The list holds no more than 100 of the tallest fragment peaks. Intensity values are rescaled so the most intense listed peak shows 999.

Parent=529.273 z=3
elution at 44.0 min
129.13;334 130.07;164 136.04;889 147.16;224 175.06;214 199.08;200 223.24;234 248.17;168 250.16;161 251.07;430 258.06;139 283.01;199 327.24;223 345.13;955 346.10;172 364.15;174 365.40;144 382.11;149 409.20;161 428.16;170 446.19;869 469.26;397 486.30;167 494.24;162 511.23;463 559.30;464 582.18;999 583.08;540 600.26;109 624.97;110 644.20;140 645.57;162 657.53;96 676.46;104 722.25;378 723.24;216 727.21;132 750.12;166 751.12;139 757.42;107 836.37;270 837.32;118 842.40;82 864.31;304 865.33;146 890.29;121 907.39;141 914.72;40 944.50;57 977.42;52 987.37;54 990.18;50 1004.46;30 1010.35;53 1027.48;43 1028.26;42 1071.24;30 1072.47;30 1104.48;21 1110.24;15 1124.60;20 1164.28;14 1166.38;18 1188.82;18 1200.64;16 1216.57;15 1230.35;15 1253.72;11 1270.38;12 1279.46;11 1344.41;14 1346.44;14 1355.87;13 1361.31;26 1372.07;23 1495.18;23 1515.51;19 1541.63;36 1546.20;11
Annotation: {"147.16": "y1 +K", "248.17": "y2 +T", "345.13": "y3 +P", "446.19": "y4 +T", "559.30": "y5 +I", "722.25": "y6 +Y", "836.37": "y7 +N", "907.39": "y8 +A", "1004.46": "y9 +P", "251.07": "b2 +HL", "382.11": "b3 +M", "511.23": "b4 +E", "582.18": "b5 +A", "864.31": "b8 +PAN", "1027.48": "b9 +Y", "129.13": "y1-H2O", "428.16": "y4-H2O", "987.37": "y9-NH3", "364.15": "b3-H2O", "1010.35": "b9-NH3", "136.04": "imm(Y)", "723.24": "y6 iso1", "837.32": "y7 iso1", "865.33": "b8 iso1"}
Candidates, best first:
#1 HLMEAPANYITPTK, very high, 99%
PTMs: none
Elemental formula: C71H112N18O21S
Matched intensity: 60%
Bonds covered: 12 of 13
Source protein: Cytosol aminopeptidase (lap3.L, A0A974I2Y8)
Taxon: Xenopus laevis
Order not shown by the fragments: H1-L2

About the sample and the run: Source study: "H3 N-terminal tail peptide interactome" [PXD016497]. This one is from Xenopus laevis. Conditions of this sample: material: egg extract; extract: biotinylated H3.3 N-terminal tail peptide pull-down, streptavidin beads. Cleaved with trypsin. MS instrument: Orbitrap Fusion | fragmentation: HCD. Fragment masses are of low resolution, good to about 0.5 m/z.